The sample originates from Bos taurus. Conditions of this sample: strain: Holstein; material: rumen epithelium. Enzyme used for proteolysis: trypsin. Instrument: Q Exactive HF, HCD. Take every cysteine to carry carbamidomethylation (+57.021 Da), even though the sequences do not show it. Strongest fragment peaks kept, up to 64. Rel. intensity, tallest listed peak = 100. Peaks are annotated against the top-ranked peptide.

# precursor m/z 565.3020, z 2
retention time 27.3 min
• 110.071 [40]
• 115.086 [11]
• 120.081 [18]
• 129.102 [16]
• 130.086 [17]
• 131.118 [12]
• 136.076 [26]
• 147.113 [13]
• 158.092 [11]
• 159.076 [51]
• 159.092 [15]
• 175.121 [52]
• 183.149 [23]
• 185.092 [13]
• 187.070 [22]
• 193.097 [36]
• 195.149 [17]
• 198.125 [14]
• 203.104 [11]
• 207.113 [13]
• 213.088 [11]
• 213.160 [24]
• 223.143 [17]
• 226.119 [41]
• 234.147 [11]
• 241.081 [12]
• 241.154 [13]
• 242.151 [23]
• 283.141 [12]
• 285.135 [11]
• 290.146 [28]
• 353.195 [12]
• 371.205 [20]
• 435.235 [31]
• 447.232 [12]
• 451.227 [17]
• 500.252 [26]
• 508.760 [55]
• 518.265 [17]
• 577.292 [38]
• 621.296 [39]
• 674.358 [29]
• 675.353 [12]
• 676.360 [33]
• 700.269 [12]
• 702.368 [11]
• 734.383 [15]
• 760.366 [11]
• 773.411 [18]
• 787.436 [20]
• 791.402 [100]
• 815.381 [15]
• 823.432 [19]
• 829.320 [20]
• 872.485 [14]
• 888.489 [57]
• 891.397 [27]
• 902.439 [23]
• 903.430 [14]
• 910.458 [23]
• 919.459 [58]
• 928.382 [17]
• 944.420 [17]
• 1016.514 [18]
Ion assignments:
175.121  y1 +R
435.235  y3 +PY
621.296  y5 +GE
734.383  y6 +L
791.402  y7 +G
919.459  y8 +Q
1016.514  y9 +P
508.760  y9^2
158.092  y1-NH3
902.439  y8-NH3
451.227  y8-H2O^2
500.252  y9-NH3^2
183.149  a2
283.141  int(PQG)
136.076  Imm-Y
Peptide call: LPQGLGEPYR [high]
Mods: none
Elemental formula: C51H80N14O15
Theoretical neutral mass: 1128.5928 Da
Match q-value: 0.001
Source protein: TSC22 domain family member 4 (TSC22D4, E1BFH5)
Residues: 91-100
Organism: Bos taurus
Observed mass: 1128.589 Da
Residues the ladder does not order: G6-E7, P8-Y9
Probably co-isolated: GYSFVTTAER, charge 2, m/z 565.78; its peaks: y5 577.292, y6 676.360, y7 823.432, y8 910.458